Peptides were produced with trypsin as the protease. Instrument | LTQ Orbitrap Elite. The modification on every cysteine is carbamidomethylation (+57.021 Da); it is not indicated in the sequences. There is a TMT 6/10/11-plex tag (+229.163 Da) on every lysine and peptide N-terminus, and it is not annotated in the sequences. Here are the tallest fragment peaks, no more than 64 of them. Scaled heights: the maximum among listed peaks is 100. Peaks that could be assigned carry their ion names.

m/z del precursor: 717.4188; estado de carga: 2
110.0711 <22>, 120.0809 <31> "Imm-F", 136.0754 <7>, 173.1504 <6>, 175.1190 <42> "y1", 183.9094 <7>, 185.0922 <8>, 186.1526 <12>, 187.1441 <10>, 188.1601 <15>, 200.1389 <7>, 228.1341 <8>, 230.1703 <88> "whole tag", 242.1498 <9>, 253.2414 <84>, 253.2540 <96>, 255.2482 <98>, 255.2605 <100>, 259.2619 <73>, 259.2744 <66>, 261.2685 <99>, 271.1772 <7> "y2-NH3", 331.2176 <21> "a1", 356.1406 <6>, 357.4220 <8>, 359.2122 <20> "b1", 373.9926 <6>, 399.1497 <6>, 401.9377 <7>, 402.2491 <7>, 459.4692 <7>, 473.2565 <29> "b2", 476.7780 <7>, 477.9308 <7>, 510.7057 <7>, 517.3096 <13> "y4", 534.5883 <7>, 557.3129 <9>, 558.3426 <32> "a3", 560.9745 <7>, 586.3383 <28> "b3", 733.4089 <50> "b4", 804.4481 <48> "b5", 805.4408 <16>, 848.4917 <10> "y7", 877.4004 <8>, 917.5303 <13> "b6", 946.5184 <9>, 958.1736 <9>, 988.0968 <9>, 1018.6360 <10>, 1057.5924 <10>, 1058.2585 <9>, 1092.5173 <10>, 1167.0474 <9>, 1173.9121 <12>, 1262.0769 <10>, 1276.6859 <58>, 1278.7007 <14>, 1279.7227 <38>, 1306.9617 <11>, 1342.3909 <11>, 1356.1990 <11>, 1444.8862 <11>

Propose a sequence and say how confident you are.
ENIFAIQTLR (very high)

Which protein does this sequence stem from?
Epsin (MGAL_10B004410, A0A8B6GBS8), residues 99 to 108.

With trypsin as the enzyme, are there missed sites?
Missed sites: 0.